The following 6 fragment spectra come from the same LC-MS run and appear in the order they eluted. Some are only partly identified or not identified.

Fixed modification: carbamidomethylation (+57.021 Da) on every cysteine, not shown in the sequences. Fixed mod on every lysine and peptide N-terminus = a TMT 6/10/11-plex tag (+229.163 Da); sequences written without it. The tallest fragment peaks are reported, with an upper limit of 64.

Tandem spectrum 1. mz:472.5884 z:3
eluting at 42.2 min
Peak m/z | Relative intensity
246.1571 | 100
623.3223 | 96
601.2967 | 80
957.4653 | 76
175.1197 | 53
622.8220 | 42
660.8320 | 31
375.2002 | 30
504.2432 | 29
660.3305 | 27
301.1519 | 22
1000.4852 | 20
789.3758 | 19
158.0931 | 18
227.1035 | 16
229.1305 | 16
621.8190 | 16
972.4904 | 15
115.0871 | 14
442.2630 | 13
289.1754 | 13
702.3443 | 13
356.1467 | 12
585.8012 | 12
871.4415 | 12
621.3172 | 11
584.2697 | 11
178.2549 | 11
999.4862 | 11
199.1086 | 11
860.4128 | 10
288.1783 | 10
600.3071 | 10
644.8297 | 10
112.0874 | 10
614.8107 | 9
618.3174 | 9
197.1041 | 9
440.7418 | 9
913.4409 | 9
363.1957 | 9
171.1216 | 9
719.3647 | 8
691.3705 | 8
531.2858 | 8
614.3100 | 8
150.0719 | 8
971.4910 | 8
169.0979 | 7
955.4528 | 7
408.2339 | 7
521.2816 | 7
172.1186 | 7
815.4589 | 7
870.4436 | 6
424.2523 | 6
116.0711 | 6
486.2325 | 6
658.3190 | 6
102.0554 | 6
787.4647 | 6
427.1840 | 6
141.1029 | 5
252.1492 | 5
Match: no peptide assigned

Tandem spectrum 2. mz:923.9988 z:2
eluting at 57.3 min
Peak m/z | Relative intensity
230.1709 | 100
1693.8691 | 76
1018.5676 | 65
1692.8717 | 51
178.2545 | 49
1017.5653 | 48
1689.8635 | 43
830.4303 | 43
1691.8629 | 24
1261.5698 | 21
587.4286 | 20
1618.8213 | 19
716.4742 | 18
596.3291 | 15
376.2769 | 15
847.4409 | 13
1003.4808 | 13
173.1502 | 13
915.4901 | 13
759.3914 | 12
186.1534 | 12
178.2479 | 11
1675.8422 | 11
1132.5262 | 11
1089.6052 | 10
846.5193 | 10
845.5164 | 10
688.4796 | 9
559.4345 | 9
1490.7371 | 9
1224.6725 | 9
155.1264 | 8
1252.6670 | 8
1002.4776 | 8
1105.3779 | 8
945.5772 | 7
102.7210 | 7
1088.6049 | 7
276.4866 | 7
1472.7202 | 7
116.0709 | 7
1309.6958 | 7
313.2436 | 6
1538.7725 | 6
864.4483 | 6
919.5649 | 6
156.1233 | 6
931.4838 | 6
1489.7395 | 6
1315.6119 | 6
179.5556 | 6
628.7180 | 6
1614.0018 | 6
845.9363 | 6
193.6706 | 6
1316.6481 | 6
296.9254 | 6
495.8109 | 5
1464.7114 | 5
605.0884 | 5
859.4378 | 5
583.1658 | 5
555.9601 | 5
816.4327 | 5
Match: KEEGDAYGM[Dioxidation]K
Confidence: 90%
Fragment ions: 376.2769: y1; 596.3291: y3; 759.3914: y4; 830.4303: y5; 1002.4776: y7; 587.4286: b1; 716.4742: b2; 845.5164: b3; 1017.5653: b5; 1088.6049: b6; 559.4345: a1; 688.4796: a2; 915.4901: parent-NH3++; 230.1709: tag ion; 846.5193: b3 isotope

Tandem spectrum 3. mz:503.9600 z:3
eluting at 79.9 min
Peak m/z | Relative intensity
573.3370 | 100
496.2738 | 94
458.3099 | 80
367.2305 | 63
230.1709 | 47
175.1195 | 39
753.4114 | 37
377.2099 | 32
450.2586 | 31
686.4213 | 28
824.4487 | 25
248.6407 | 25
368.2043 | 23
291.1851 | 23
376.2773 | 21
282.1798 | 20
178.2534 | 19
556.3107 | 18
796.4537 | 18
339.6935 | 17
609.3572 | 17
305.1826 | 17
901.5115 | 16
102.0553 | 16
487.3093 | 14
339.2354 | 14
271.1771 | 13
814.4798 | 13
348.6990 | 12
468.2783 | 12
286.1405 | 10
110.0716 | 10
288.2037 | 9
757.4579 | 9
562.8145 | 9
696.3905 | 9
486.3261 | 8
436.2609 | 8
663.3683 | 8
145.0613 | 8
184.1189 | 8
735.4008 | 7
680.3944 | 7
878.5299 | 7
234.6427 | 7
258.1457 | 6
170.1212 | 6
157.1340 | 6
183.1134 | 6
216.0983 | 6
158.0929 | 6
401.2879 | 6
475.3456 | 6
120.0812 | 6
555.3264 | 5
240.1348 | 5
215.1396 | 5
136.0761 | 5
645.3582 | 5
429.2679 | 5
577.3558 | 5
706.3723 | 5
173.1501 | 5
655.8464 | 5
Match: HELSGALN[Deamidated]GLLR
Confidence: 99%
Fragment ions: 175.1195: y1; 288.2037: y2; 401.2879: y3; 458.3099: y4; 573.3370: y5; 686.4213: y6; 757.4579: y7; 814.4798: y8; 901.5115: y9; 367.2305: b1; 184.1189: b1++; 496.2738: b2; 248.6407: b2++; 609.3572: b3; 305.1826: b3++; 696.3905: b4; 348.6990: b4++; 753.4114: b5; 377.2099: b5++; 824.4487: b6; 158.0929: y1-NH3; 271.1771: y2-NH3; 556.3107: y5-NH3; 339.6935: b4-H2O++; 735.4008: b5-H2O; 368.2043: b5-H2O++; 339.2354: a1; 468.2783: a2; 796.4537: a6; 145.0613: internal SG; 216.0983: internal SGA; 240.1348: internal LSG-H2O; 258.1457: internal LSG; 286.1405: internal LN[Deamidated]G; 102.0553: imm(E); 110.0716: imm(H); 230.1709: tag ion

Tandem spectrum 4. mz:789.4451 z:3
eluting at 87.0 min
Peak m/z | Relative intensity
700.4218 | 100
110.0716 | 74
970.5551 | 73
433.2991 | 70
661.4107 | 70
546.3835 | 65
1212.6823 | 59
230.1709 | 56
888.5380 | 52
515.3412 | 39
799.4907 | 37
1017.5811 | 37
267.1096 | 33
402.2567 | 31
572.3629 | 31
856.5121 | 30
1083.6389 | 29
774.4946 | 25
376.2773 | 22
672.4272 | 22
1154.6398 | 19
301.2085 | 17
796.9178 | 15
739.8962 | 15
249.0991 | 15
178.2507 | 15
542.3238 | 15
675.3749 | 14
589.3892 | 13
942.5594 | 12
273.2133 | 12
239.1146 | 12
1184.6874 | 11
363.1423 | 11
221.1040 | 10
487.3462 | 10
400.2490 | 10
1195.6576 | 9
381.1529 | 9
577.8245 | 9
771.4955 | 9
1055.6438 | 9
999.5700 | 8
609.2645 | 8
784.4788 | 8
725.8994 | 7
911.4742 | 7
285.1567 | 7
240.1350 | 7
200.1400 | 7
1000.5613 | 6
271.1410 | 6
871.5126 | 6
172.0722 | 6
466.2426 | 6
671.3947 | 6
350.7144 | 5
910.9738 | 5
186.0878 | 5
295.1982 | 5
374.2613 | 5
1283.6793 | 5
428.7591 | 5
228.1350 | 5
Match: ATIGQVGNLEHENIN[Deamidated]IGK
Confidence: 99%
Fragment ions: 376.2773: y1; 433.2991: y2; 546.3835: y3; 661.4107: y4; 774.4946: y5; 888.5380: y6; 1017.5811: y7; 1154.6398: y8; 577.8245: y8++; 1283.6793: y9; 301.2085: b1; 402.2567: b2; 515.3412: b3; 572.3629: b4; 700.4218: b5; 799.4907: b6; 856.5121: b7; 970.5551: b8; 1083.6389: b9; 1212.6823: b10; 675.3749: b11++; 739.8962: b12++; 796.9178: b13++; 910.9738: b15++; 871.5126: y6-NH3; 999.5700: y7-H2O; 1000.5613: y7-NH3; 1195.6576: b10-NH3; 273.2133: a1; 374.2613: a2; 487.3462: a3; 672.4272: a5; 771.4955: a6; 942.5594: a8; 1055.6438: a9; 1184.6874: a10; 172.0722: internal GN; 186.0878: internal GQ; 200.1400: internal QV-CO; 228.1350: internal QV; 239.1146: internal EH-CO; 249.0991: internal EH-H2O; 267.1096: internal EH; 271.1410: internal VGN; 285.1567: internal GQV; 363.1423: internal HEN-H2O; 381.1529: internal HEN; 110.0716: imm(H); 230.1709: tag ion; 911.4742: b15++ isotope

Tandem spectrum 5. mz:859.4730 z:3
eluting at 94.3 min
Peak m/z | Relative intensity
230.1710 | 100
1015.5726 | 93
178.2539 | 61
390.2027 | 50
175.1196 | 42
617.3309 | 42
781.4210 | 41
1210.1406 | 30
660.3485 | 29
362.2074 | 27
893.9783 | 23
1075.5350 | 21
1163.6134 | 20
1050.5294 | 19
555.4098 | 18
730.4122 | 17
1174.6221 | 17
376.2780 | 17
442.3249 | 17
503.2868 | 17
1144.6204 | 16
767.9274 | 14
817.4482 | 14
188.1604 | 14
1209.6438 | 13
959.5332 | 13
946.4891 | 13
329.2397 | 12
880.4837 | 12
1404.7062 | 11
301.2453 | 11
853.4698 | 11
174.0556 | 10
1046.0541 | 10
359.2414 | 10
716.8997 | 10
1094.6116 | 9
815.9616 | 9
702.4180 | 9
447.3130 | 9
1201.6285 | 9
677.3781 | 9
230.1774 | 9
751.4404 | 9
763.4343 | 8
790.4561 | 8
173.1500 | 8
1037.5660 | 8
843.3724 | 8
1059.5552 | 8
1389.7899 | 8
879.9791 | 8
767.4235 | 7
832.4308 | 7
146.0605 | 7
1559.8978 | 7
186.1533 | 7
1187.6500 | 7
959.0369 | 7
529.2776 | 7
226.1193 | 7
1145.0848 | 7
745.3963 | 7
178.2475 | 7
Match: CINLSEEKEPQIW[Trp->Kynurenin]QAIR
Confidence: 85%
Could also be: none of these (confidence 15%)
Fragment ions: 175.1196: y1; 359.2414: y3; 677.3781: y5; 790.4561: y6; 1015.5726: y8; 1144.6204: y9; 751.4404: y10++; 815.9616: y11++; 880.4837: y12++; 1037.5660: y15++; 390.2027: b1; 503.2868: b2; 617.3309: b3; 730.4122: b4; 817.4482: b5; 946.4891: b6; 1075.5350: b7; 716.8997: b8++; 781.4210: b9++; 893.9783: b11++; 660.3485: y5-NH3; 362.2074: a1; 702.4180: a4; 853.4698: parent-H2O+++; 226.1193: internal PQ; 529.2776: internal PQIW[Trp->Kynurenin]; 745.3963: internal EEKE; 230.1710: tag ion

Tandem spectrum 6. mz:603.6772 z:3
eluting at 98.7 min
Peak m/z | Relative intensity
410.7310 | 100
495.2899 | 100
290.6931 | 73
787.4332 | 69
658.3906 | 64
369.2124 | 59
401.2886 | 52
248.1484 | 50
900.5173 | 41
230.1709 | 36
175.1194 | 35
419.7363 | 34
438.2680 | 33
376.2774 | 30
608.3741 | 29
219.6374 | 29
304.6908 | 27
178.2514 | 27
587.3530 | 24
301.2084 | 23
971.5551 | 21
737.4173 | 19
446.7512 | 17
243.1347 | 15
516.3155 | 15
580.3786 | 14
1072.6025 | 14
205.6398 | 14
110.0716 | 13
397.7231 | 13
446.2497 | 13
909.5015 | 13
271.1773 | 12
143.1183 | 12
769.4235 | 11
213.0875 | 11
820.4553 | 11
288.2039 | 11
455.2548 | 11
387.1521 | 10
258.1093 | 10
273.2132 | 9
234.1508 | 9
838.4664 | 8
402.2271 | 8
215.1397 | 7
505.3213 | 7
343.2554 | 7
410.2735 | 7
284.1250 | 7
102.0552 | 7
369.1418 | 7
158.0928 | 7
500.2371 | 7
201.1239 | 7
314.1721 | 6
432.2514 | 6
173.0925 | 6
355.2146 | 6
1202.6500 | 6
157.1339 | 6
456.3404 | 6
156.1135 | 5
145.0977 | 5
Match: AHGIETALEAADILR
Confidence: 99%
Fragment ions: 175.1194: y1; 288.2039: y2; 401.2886: y3; 516.3155: y4; 587.3530: y5; 658.3906: y6; 787.4332: y7; 900.5173: y8; 971.5551: y9; 1072.6025: y10; 301.2084: b1; 438.2680: b2; 219.6374: b2++; 495.2899: b3; 248.1484: b3++; 608.3741: b4; 304.6908: b4++; 737.4173: b5; 369.2124: b5++; 838.4664: b6; 419.7363: b6++; 909.5015: b7; 455.2548: b7++; 158.0928: y1-NH3; 271.1773: y2-NH3; 769.4235: y7-H2O; 820.4553: b6-H2O; 410.7310: b6-H2O++; 446.2497: b7-H2O++; 273.2132: a1; 410.2735: a2; 580.3786: a4; 145.0977: internal TA-CO; 173.0925: internal TA; 215.1397: internal IE-CO; 243.1347: internal IE; 258.1093: internal AAD; 314.1721: internal ALE; 387.1521: internal EAAD; 102.0552: imm(E); 110.0716: imm(H); 230.1709: tag ion

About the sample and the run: The sample originates from Desulfitobacterium hafniense DCB-2. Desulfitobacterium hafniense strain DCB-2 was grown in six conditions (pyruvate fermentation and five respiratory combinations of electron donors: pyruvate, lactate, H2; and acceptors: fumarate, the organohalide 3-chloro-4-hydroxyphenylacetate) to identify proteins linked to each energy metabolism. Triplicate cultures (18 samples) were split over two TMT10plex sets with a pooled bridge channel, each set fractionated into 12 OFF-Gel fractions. Sample conditions: strain: DCB-2; material: cells; extract: OFF-Gel peptide fraction; fraction: 03. Peptides were produced with trypsin as the protease. Precursors were fragmented using HCD; instrument: Orbitrap Fusion Lumos.